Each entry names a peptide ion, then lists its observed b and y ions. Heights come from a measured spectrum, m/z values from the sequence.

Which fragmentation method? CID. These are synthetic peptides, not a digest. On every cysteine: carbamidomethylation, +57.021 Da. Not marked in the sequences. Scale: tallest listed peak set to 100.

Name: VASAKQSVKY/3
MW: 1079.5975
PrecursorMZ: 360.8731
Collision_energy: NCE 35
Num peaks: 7
171.113 10 b2
182.081 2 y1
412.237 2 y7(2+)
450.269 2 b9(2+)
455.753 100 y8(2+)
491.272 36 y9(2+)
496.277 2 y4

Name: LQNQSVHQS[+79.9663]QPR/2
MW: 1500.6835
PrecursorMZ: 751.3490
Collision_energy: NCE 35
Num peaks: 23
242.150 9 b2
272.172 55 y2
356.193 11 b3
400.230 41 y3
468.238 5 b8(2+)
484.251 13 b4
509.727 3 y8(2+)
567.229 29 y4
571.283 12 b5
573.756 24 y9(2+)
630.778 100 y10(2+)
670.352 17 b6
694.807 77 y11(2+)
695.287 23 y5
807.411 64 b7
832.346 80 y6
931.415 23 y7
935.469 50 b8
1018.447 43 y8
1102.468 3 b9
1146.505 4 y9
1230.526 27 b10
1260.548 16 y10

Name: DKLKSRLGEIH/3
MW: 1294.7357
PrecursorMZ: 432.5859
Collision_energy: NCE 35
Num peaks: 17
156.077 19 y1
244.129 5 b2
269.161 19 y2
357.213 6 b3
364.724 2 b6(2+)
398.203 4 y3
406.225 16 y7(2+)
421.266 64 b7(2+)
455.225 1 y4
470.272 42 y8(2+)
485.308 1 b4
514.298 43 b9(2+)
526.814 100 y9(2+)
568.309 2 y5
570.840 20 b10(2+)
811.442 2 y7
898.547 2 b8

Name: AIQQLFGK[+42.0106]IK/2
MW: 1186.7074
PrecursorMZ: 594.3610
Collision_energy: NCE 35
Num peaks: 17
185.128 4 b2
260.197 13 y2
313.187 13 b3
430.302 14 y3
441.246 9 b4
487.324 63 y4
502.300 90 y8(2+)
554.330 55 b5
558.842 3 y9(2+)
634.392 100 y5
701.398 32 b6
747.476 27 y6
758.420 9 b7
875.535 43 y7
928.525 22 b8
1003.594 16 y8
1041.609 45 b9

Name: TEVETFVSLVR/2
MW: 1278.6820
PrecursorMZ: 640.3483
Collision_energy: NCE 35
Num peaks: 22
231.098 48 b2
274.187 17 y2
330.166 26 b3
360.724 4 y6(2+)
387.271 25 y3
411.248 6 y7(2+)
459.209 27 b4
474.303 95 y4
475.769 3 y8(2+)
525.303 25 y9(2+)
560.256 23 b5
573.372 76 y5
589.824 3 y10(2+)
707.325 33 b6
720.440 54 y6
806.393 40 b7
821.488 67 y7
893.425 14 b8
950.531 75 y8
1006.509 8 b9
1049.599 100 y9
1105.578 12 b10

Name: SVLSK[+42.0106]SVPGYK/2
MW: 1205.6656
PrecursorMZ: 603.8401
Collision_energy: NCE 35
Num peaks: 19
187.108 3 b2
300.192 5 b3
310.176 1 y2
367.198 3 y3
387.224 3 b4
410.732 1 y7(2+)
454.248 8 y8(2+)
464.250 100 y4
510.790 92 y9(2+)
557.329 7 b5
563.319 14 y5
644.361 5 b6
650.351 29 y6
743.430 21 b7
820.456 9 y7
840.483 1 b8
907.488 26 y8
1020.572 17 y9
1060.567 8 b10

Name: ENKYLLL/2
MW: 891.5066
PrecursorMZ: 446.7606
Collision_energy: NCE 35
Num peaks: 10
132.102 89 y1
245.186 100 y2
358.270 28 y3
372.188 89 b3
381.213 39 b6(2+)
382.239 17 y6(2+)
521.333 11 y4
648.335 22 b5
649.428 22 y5
761.419 67 b6

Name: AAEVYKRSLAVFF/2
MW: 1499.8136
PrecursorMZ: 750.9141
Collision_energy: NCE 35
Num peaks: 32
272.124 24 b3
313.155 29 y2
371.193 19 b4
409.730 15 b7(2+)
412.223 4 y3
420.242 3 y7(2+)
453.246 5 b8(2+)
483.260 13 y4
484.290 3 y8(2+)
509.788 17 b9(2+)
534.256 14 b5
545.306 23 b10(2+)
565.821 11 y9(2+)
594.840 100 b11(2+)
596.344 13 y5
615.356 56 y10(2+)
662.351 20 b6
668.375 75 b12(2+)
679.877 32 y11(2+)
683.376 7 y6
715.396 18 y12(2+)
818.452 68 b7
839.477 35 y7
905.484 11 b8
967.572 33 y8
1018.568 41 b9
1089.605 43 b10
1130.636 31 y9
1188.674 56 b11
1229.704 6 y10
1335.742 2 b12
1358.747 1 y11

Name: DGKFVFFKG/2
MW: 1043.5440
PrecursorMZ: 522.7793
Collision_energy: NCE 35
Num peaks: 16
173.056 1 b2
204.134 11 y2
301.151 7 b3
351.203 14 y3
421.216 1 b7(2+)
436.755 23 y7(2+)
448.219 27 b4
465.266 100 y8(2+)
485.263 8 b8(2+)
498.271 40 y4
547.287 38 b5
597.340 34 y5
694.356 32 b6
744.408 72 y6
841.424 74 b7
872.503 2 y7

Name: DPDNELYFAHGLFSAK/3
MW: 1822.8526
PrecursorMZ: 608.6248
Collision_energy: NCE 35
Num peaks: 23
213.087 3 b2
328.114 5 b3
380.211 10 y7(2+)
415.730 5 y8(2+)
442.157 3 b4
452.250 2 y4
489.264 19 y9(2+)
565.334 13 y5
571.199 100 b5
622.356 10 y6
627.338 18 y11(2+)
684.284 6 b6
691.859 22 y12(2+)
748.880 33 y13(2+)
759.415 6 y7
760.346 4 b13(2+)
806.394 51 y14(2+)
830.452 6 y8
847.347 5 b7
977.520 3 y9
994.415 1 b8
1065.452 1 b9
1140.584 1 y10

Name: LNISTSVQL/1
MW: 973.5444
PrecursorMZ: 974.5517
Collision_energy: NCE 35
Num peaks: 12
341.218 2 b3
359.229 2 y3
428.250 2 b4
446.261 2 y4
529.298 11 b5
547.309 14 y5
616.330 21 b6
634.341 14 y6
715.398 99 b7
747.425 16 y7
843.457 100 b8
861.468 6 y8

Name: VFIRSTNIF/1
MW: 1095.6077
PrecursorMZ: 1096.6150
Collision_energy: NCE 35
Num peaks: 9
360.228 6 b3
516.329 64 b4
603.361 19 b5
704.409 9 b6
737.394 17 y6
818.452 98 b7
850.478 15 y7
931.536 100 b8
997.547 6 y8